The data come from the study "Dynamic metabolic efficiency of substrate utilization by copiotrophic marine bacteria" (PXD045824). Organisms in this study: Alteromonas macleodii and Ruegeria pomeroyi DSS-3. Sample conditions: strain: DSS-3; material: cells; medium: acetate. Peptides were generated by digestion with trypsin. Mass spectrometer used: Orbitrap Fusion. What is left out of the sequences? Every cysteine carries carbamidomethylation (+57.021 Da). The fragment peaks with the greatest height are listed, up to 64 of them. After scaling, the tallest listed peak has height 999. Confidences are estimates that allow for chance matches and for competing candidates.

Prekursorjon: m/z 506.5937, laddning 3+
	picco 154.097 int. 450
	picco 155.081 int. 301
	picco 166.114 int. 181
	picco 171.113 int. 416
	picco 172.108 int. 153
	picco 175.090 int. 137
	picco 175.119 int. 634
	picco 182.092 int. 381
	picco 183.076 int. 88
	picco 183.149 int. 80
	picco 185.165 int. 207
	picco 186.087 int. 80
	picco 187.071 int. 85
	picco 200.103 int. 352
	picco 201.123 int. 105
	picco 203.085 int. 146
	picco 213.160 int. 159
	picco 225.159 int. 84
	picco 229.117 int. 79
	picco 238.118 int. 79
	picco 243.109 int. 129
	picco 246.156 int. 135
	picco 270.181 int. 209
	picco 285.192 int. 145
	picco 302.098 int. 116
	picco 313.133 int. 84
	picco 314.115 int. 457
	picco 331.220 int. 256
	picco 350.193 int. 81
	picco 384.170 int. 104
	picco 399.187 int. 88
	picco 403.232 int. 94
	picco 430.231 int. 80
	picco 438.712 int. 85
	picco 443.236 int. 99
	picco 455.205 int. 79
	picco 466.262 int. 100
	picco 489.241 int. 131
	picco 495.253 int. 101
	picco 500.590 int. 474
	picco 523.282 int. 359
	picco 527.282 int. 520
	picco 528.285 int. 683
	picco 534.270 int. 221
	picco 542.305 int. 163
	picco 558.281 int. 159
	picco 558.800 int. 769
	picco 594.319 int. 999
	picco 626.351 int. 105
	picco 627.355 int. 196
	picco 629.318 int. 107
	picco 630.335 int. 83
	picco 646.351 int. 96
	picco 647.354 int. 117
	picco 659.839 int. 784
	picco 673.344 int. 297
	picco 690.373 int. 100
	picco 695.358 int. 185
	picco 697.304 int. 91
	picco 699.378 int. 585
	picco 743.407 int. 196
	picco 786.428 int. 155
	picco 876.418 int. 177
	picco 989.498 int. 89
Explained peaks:
  166.114 y2 2+
  172.108 a2
  175.090 internal-AM-CO
  175.119 y1
  182.092 b2-H2O
  183.076 b2-NH3
  186.087 internal-AN
  200.103 b2
  201.123 internal-VE-CO
  203.085 internal-AM
  229.117 internal-VE
  243.109 internal-NQ
  313.133 b3-H2O
  314.115 b3-NH3
  331.220 y2
  384.170 b4-H2O
  443.236 y3-NH3
  455.205 b5-H2O
  466.262 y7 2+
  500.590 precursor-H2O 3+
  523.282 y8 2+
  542.305 y4-NH3
  558.800 y9 2+
  594.319 y10 2+
  659.839 y11 2+
  673.344 y5-NH3
  690.373 y5
  695.358 y12 2+
  697.304 b7-H2O
  786.428 y6-NH3
Assignment: QAMAANQLMVERR (prob. 0.99)
Modified residues: none; Chemical formula: C61H108N22O19S2; Mass error: -0.6 ppm; Bond coverage: 9 of 12; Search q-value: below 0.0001; Protein: Crotonyl-CoA reductase (ccrA, Q5LXF6); Position in protein: 363-375; Precursor neutral mass: 1516.759 Da; Residues whose order the peaks leave open: Q7-L8, M9-E11